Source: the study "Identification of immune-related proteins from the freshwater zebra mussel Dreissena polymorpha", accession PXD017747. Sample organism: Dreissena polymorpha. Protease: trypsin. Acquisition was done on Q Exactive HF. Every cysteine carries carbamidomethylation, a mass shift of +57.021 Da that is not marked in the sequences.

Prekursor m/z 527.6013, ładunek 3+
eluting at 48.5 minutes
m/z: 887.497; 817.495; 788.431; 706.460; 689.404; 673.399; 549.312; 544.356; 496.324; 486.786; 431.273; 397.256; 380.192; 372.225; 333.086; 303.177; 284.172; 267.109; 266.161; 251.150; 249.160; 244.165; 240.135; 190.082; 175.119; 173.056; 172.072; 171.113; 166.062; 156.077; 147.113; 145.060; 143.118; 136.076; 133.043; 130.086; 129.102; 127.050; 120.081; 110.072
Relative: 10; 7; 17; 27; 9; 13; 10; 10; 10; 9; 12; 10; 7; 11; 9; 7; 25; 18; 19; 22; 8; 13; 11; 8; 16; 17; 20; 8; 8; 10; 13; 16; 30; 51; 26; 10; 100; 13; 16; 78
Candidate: DGCYLHEPLVLHK
Confidence in the match: confident, 99%
Alternatives: none
Modifications: only the fixed ones
Bonds covered: 8 of 12
Organism: Dreissena polymorpha
Precursor neutral mass: 1579.782 Da
Peak annotations:
y1	147.113
y2	284.172
y3	397.256
y4	496.324
y6	706.460
y8^2	486.786
b2	173.056
b3	333.086
y1-18	129.102
y1-17	130.086
y2-18	266.161
y7-18	817.495
a2	145.060
int. LHE	380.192
imm H	110.072
imm C(cam)	133.043
imm Y	136.076